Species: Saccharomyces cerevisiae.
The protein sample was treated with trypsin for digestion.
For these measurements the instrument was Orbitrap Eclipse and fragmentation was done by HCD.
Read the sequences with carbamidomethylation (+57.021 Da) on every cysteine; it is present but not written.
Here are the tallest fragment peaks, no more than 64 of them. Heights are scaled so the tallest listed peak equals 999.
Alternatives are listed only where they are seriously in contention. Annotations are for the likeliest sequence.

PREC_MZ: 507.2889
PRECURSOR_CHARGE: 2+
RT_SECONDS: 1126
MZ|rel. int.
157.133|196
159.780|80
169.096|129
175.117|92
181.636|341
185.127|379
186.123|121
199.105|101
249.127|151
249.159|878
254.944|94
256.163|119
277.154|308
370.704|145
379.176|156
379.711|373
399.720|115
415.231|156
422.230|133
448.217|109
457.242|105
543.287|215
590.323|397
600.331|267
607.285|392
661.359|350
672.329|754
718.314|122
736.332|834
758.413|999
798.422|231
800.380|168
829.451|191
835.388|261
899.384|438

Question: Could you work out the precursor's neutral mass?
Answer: Using (m/z − 1.00728) × 2, the mass is 1012.563 Da.

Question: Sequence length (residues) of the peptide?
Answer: Peptide length = 10 residues.

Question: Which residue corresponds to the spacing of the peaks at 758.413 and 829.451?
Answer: Taking the difference yields 71.038, in agreement with alanine (A), residue mass 71.037.

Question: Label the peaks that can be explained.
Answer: y(1) at 175.12, y(5) at 590.32, y(6) at 661.36, y(7) at 758.41, y(7)^2 at 379.71, y(8) at 829.45, y(8)^2 at 415.23, b(2) at 185.13, b(3) at 256.16, y(7)-18^2 at 370.70, a(2) at 157.13

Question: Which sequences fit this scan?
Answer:
- LAAPATSINR [very strong]

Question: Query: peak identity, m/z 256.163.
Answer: m/z 256.163 represents b(3), namely the first 3 residues (LAA), charge 1+.

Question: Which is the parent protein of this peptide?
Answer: 1,3-beta-glucanosyltransferase GAS1 (GAS1, P22146), residues 118 to 127.